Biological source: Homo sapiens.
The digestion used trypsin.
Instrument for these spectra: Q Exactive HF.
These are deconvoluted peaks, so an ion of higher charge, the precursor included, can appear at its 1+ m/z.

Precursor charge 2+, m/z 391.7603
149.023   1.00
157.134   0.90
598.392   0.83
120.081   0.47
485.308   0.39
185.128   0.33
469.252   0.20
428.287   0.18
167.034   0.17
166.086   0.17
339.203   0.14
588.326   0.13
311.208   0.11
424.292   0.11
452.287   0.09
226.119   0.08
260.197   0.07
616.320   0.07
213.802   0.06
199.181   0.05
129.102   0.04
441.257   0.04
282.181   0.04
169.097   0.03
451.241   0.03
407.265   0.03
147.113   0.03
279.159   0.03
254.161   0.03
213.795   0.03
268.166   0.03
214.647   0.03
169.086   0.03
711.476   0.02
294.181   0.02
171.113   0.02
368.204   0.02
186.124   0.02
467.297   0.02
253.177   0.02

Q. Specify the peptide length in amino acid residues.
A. It contains 8 residues.

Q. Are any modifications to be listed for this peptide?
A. No modifications to list.

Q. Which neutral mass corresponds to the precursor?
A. By the relation M = (m/z − 1.00728) × 2, M is 781.506 Da.

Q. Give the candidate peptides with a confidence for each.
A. ALLGPALK (secure, 99%)

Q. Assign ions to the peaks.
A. 157.134 (a2); 598.392 (y6); 485.308 (y5); 185.128 (b2); 428.287 (y4); 339.203 (internal-LGPA); 424.292 (a5); 452.287 (b5); 226.119 (internal-GPA); 260.197 (y2); 129.102 (y1-H2O); 282.181 (internal-PAL); 169.097 (internal-PA); 147.113 (y1); 268.166 (internal-LGP); 214.647 (y4++); 711.476 (y7); 171.113 (internal-LG)

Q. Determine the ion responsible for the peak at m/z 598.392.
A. Identity of m/z 598.392: y6 - the last 6 residues (LGPALK), charge 1+.